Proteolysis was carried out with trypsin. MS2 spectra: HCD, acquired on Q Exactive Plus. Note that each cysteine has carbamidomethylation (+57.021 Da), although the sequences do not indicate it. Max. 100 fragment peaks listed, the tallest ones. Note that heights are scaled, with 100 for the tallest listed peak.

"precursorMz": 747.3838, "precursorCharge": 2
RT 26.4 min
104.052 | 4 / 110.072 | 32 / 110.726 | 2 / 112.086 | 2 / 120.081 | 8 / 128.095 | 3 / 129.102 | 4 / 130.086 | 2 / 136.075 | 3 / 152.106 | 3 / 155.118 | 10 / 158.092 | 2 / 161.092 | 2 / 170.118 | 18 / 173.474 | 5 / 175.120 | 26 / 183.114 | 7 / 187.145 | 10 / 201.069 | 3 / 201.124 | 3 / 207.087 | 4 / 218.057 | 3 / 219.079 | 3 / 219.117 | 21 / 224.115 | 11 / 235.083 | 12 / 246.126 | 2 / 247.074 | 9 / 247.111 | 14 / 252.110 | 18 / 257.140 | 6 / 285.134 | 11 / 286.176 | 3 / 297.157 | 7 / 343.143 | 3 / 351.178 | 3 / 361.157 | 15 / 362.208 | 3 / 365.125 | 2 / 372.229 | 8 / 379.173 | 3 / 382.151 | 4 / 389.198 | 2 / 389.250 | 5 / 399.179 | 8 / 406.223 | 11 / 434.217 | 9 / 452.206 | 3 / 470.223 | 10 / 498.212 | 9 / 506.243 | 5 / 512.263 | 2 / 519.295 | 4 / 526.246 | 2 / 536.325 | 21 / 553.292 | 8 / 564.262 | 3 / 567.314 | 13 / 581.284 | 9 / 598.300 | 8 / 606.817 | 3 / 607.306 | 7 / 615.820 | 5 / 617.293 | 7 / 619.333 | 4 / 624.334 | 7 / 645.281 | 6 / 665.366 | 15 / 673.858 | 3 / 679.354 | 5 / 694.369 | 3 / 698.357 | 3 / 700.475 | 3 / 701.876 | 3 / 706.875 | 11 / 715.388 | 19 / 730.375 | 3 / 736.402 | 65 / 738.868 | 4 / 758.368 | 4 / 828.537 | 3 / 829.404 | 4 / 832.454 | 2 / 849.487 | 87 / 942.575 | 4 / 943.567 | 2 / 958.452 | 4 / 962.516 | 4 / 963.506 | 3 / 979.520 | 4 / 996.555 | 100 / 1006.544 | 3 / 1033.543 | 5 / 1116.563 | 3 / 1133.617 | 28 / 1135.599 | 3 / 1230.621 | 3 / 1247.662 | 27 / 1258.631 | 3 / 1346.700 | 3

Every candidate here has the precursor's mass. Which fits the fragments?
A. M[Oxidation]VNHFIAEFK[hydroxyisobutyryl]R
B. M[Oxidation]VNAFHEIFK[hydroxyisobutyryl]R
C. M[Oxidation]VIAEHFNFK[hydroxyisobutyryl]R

M[Oxidation]VNHFIAEFK[hydroxyisobutyryl]R (A). Ion types: b and y; matched: 19 for A, 12 for B and 9 for C.

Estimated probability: 0.90
Assigned peaks:
mz,ion
104.052,imm M
110.072,imm H
112.086,imm R-NH3
120.081,imm F
158.092,y1-NH3
175.120,y1
183.114,b2-CH4SO
219.117,a2
224.115,internal NH-CO
247.111,b2
252.110,internal NH
257.140,internal HF-CO
285.134,internal HF
297.157,b3-CH4SO
343.143,b3-H2O
351.178,internal VNH
361.157,b3
362.208,internal FK[hydroxyisobutyryl]
372.229,y2-NH3
389.250,y2
399.179,internal NHF
434.217,b4-CH4SO
470.223,a4
498.212,b4
512.263,internal NHFI
519.295,y3-NH3
536.325,y3
567.314,y8++
581.284,b5-CH4SO
615.820,y9-NH3++
617.293,a5
624.334,y9++
645.281,b5
665.366,y4
673.858,y10++
694.369,b6-CH4SO
715.388,p-CH4SO++
730.375,a6
736.402,y5
738.868,p-NH3++
758.368,b6
829.404,b7
832.454,y6-NH3
849.487,y6
958.452,b8
979.520,y7-NH3
996.555,y7
1133.617,y8
1230.621,y9-NH3
1247.662,y9